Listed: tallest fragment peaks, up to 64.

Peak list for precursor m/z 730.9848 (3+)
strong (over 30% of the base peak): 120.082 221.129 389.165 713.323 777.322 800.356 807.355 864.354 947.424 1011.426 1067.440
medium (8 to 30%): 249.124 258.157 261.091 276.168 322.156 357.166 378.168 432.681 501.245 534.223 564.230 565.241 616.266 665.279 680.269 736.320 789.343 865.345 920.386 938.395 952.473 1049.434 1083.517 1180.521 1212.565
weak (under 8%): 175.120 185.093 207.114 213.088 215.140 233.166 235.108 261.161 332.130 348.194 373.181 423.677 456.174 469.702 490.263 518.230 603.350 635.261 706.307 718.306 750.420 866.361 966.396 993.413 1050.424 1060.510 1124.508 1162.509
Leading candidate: TPSSYEAAMELFSPDQDM[+15.9949]R (confident)
PTMs: oxidation on M18; Monoisotopic mass: 2189.9245 Da; Mass error: +3.7 ppm; From protein: Uteroglobin (SCGB1A1, P11684); Taxon: Homo sapiens
Annotated peaks:
m/z 175.120: y1
m/z 322.156: y2
m/z 565.241: y4
m/z 680.269: y5
m/z 777.322: y6
m/z 389.165: y6^2
m/z 864.354: y7
m/z 432.681: y7^2
m/z 1011.426: y8
m/z 1124.508: y9
m/z 665.279: b6
m/z 736.320: b7
m/z 807.355: b8
m/z 938.395: b9
m/z 1067.440: b10
m/z 1180.521: b11
m/z 258.157: y2-CH4SO
m/z 501.245: y4-CH4SO
m/z 713.323: y6-CH4SO
m/z 357.166: y6-CH4SO^2
m/z 800.356: y7-CH4SO
m/z 423.677: y7-H2O^2
m/z 947.424: y8-CH4SO
m/z 993.413: y8-H2O
m/z 1060.510: y9-CH4SO
m/z 518.230: b5-H2O
m/z 718.306: b7-H2O
m/z 789.343: b8-H2O
m/z 920.386: b9-H2O
m/z 1049.434: b10-H2O
m/z 1162.509: b11-H2O
m/z 185.093: int PS
m/z 207.114: int FS-CO
m/z 213.088: int PD
m/z 233.166: int LF-CO
m/z 235.108: int FS
m/z 261.091: int ME
m/z 261.161: int LF
m/z 332.130: int AME
m/z 348.194: int LFS
m/z 456.174: int PDQD
m/z 564.230: int PSSYE
m/z 120.082: immonium F

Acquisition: Sample source (organism): Homo sapiens. Acquired with HCD fragmentation.